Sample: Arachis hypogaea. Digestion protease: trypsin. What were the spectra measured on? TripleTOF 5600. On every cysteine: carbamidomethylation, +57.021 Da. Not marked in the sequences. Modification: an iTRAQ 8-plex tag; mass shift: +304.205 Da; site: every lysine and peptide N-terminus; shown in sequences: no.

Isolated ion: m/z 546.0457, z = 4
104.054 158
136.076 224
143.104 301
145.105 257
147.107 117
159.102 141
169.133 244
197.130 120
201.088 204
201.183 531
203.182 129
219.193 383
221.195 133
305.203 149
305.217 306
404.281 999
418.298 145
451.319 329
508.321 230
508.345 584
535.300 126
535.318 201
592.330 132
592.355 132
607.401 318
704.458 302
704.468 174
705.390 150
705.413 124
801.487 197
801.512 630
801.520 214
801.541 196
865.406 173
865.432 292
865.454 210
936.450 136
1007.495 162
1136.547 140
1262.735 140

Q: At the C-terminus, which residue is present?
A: Lysine, symbol K.

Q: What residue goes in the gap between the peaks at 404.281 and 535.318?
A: Here the gap is 131.037, a match for methionine (M) with its residue mass of 131.040.

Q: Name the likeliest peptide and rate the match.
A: VMGTGDAAEMIPPVGK (near certain, 99%)

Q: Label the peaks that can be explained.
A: 104.054 (imm(M)); 201.088 (int(AE)); 404.281 (b(1)); 451.319 (y(1)); 508.345 (y(2)); 535.318 (b(2)); 592.330 (b(3)); 607.401 (y(3)); 704.458 (y(4)); 801.512 (y(5)); 865.432 (b(6)); 1007.495 (b(8)); 1136.547 (b(9))

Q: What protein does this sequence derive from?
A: Major facilitator superfamily (MFS) profile domain-containing protein (Ahy_B01g055239, A0A445AVP1), residues 186 to 201 (not unique: other genes encoding it, 1).